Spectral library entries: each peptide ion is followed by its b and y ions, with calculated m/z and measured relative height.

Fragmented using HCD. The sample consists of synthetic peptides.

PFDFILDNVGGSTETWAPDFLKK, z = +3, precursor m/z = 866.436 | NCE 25
(1593.743,8.3) = b15
(1536.769,11.0) = y14
(1492.695,8.2) = b14
(1262.605,7.5) = b12
(1250.623,25.8) = y22++
(1234.647,15.2) = y10
(1177.089,78.5) = y21++
(1119.576,35.9) = y20++
(1118.552,11.3) = b10
(1105.604,27.5) = y9
(1061.530,29.5) = b9
(1046.042,55.7) = y19++
(1004.556,35.5) = y8
(989.499,100.0) = y18++
(962.462,21.4) = b8
(932.957,55.6) = y17++
(875.444,28.7) = y16++
(848.419,25.1) = b7
(818.477,58.6) = y7
(768.888,41.8) = y14++
(747.440,77.4) = y6
(740.378,12.0) = y13++
(733.392,37.7) = b6
(711.867,7.0) = y12++
(668.351,10.8) = y11++
(620.308,69.9) = b5
(617.827,9.0) = y10++
(553.306,12.5) = y9++
(535.360,12.2) = y4
(507.224,56.8) = b4
(502.782,7.5) = y8++
(409.742,6.1) = y7++
(388.292,4.8) = y3
(374.224,4.7) = y6++
(360.155,69.2) = b3
(275.208,9.9) = y2
(245.128,46.7) = b2
(147.113,11.0) = y1

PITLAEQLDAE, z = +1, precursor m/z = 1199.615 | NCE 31
(1052.562,5.9) = b10
(989.479,2.1) = y9
(981.525,25.2) = b9
(888.431,1.6) = y8
(866.498,21.7) = b8
(775.347,2.0) = y7
(753.414,60.1) = b7
(704.310,2.6) = y6
(625.356,59.0) = b6
(575.267,7.3) = y5
(496.313,62.9) = b5
(447.209,3.8) = y4
(425.276,55.5) = b4
(334.124,2.2) = y3
(312.192,100.0) = b3
(219.098,3.8) = y2
(211.144,32.7) = b2
(148.060,2.4) = y1

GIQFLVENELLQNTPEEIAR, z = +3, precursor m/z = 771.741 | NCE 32
(1170.611,18.8) = y10
(1057.527,28.4) = y9
(1030.520,14.5) = b9
(929.469,68.3) = y8
(815.426,27.9) = y7
(714.378,100.0) = y6
(658.392,16.3) = b6
(617.325,17.9) = y5
(446.240,31.8) = b4
(357.693,16.7) = y6++
(299.171,52.8) = b3
(175.119,23.1) = y1
(171.113,22.9) = b2

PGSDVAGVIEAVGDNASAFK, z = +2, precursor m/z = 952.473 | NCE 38
(1448.738,4.2) = y15
(1377.701,6.7) = y14
(1320.679,1.3) = y13
(1221.611,8.5) = y12
(1108.527,8.0) = y11
(1095.568,1.4) = b12
(996.500,3.3) = b11
(979.484,13.0) = y10
(925.463,2.7) = b10
(908.447,9.9) = y9
(809.379,20.2) = y8
(796.420,5.2) = b9
(752.357,4.9) = y7
(683.336,13.9) = b8
(637.330,17.9) = y6
(584.267,11.8) = b7
(527.246,8.6) = b6
(523.287,9.8) = y5
(456.209,19.3) = b5
(452.250,18.4) = y4
(365.218,11.8) = y3
(357.140,100.0) = b4
(294.181,18.0) = y2
(242.114,19.9) = b3
(155.081,15.2) = b2
(147.113,11.9) = y1

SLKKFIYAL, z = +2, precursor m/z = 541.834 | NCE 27
(951.566,43.9) = b8
(882.545,81.0) = y7
(880.529,74.1) = b7
(754.450,33.4) = y6
(717.466,71.4) = b6
(604.382,20.8) = b5
(498.318,12.8) = y8++
(476.287,75.5) = b8++
(457.313,11.6) = b4
(441.776,39.6) = y7++
(440.768,25.5) = b7++
(366.202,23.8) = y3
(359.237,2.9) = b6++
(329.218,2.7) = b3
(203.139,100.0) = y2
(201.123,57.4) = b2
(132.102,58.3) = y1

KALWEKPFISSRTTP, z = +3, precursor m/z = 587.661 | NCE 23
(1005.536,16.5) = y9
(823.457,34.4) = b14++
(816.941,100.0) = y14++
(781.422,72.2) = y13++
(761.415,19.3) = y7
(756.440,21.2) = b6
(724.880,34.0) = y12++
(648.331,50.4) = y6
(631.841,7.5) = y11++
(628.345,16.1) = b5
(567.319,15.2) = y10++
(561.299,10.7) = y5
(557.326,24.2) = b9++
(503.272,43.1) = y9++
(500.784,18.3) = b8++
(499.303,10.8) = b4
(313.223,13.0) = b3
(217.118,5.0) = y2
(200.139,8.3) = b2
(116.071,34.9) = y1

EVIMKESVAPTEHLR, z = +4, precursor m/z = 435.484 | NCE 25
(823.442,5.3) = y7
(752.405,33.1) = y6
(699.364,3.3) = y12++
(655.352,19.0) = y5
(633.844,15.0) = y11++
(569.796,11.6) = y10++
(554.305,12.8) = y4
(537.296,70.8) = y14+++
(505.275,12.5) = y9++
(504.273,31.2) = y13+++
(466.578,42.0) = y12+++
(425.262,11.3) = y3
(422.898,29.7) = y11+++
(412.225,48.6) = y7++
(376.706,100.0) = y6++
(328.180,2.1) = y5++
(288.203,6.8) = y2
(275.152,1.7) = y7+++
(251.473,1.7) = y6+++
(229.118,6.1) = b2
(175.119,8.7) = y1

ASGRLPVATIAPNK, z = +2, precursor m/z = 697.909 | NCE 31
(1248.706,5.5) = b13
(1037.610,100.0) = b11
(966.573,23.6) = b10
(910.536,7.5) = y9
(853.489,16.1) = b9
(752.441,7.0) = b8
(714.414,3.8) = y7
(681.404,5.3) = b7
(643.377,3.0) = y6
(618.875,1.8) = y12++
(542.330,2.8) = y5
(519.309,2.3) = b11++
(485.283,4.4) = b5
(483.790,1.9) = b10++
(429.246,27.7) = y4
(427.248,8.0) = b9++
(372.199,3.6) = b4
(358.208,89.3) = y3
(261.156,7.9) = y2
(147.113,11.3) = y1

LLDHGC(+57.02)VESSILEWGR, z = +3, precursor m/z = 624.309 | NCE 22
(1211.573,12.1) = b11
(1098.488,19.7) = b10
(1076.537,2.5) = y9
(1011.456,4.5) = b9
(947.495,15.1) = y8
(924.424,9.4) = b8
(860.462,9.5) = y7
(822.875,2.8) = y14++
(820.393,1.2) = b14++
(795.382,6.5) = b7
(773.430,14.2) = y6
(727.353,7.6) = b13++
(696.313,2.3) = b6
(662.832,11.5) = b12++
(660.346,100.0) = y5
(606.290,20.2) = b11++
(549.748,14.6) = b10++
(547.262,58.7) = y4
(506.232,6.0) = b9++
(474.251,2.9) = y8++
(462.716,14.4) = b8++
(430.735,2.3) = y7++
(418.220,25.8) = y3
(398.195,0.8) = b7++
(387.219,5.9) = y6++
(330.677,12.5) = y5++
(274.135,0.8) = y4++
(232.140,7.0) = y2
(227.175,2.2) = b2
(175.119,1.1) = y1